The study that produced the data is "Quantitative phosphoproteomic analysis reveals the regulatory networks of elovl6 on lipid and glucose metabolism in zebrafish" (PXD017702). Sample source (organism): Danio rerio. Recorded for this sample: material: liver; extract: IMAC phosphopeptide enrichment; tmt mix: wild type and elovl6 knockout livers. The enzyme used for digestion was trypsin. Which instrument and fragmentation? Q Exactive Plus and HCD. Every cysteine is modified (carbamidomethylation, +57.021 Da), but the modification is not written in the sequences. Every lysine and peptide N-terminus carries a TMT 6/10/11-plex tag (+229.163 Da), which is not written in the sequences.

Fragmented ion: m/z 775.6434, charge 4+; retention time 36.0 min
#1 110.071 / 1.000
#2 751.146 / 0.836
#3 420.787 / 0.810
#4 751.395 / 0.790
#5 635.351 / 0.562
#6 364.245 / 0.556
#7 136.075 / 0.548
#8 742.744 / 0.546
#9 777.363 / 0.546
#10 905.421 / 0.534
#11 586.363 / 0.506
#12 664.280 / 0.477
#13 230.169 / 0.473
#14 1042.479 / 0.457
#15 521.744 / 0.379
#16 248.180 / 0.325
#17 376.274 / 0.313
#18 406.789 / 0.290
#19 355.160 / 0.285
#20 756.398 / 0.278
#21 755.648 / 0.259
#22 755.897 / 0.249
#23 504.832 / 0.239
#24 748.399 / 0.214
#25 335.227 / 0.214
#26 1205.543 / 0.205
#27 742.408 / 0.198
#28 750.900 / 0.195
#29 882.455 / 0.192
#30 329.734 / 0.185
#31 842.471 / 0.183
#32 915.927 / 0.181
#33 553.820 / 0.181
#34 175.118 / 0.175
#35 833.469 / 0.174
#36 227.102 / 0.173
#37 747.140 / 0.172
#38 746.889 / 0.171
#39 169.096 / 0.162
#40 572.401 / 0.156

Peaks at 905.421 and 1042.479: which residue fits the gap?
Gap 137.058: histidine (H), residue mass 137.059.

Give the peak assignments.
175.12: y1 +R; 664.28: y5; 777.36: y6 +I; 905.42: y7 +Q; 1042.48: y8 +H; 521.74: y8^2; 1205.54: y9 +Y; 915.93: y15^2; 329.73: b2^2 +AK; 553.82: b6^2; 635.35: b7^2 +Y; 748.40: b9^2 +PE; 364.25: b3-98^2; 420.79: b4-98^2; 504.83: b6-98^2; 586.36: b7-98^2; 842.47: b12-98^2; 882.46: b12-18^2; 751.15: prec-98^4; 169.10: internal PA; 227.10: internal PE; 355.16: internal PEQ; 110.07: immonium H; 136.08: immonium Y; 230.17: cleaved tag; 751.40: prec-98^4 M+1

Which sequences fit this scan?
AKS(ph)LPAYPEQASLYHQISQNCR (0.99)

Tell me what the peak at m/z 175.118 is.
m/z 175.118 is identified as y1, representing the last residue (R), charge 1+.

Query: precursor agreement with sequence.
The calculated m/z is 775.6426, so the error is +1.0 ppm.

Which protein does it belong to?
Protein phosphatase 1 regulatory subunit 3G (si:ch211-152c8.5, A0A8M2B9X2), residues 71 to 92.

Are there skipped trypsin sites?
missed=1; after K2.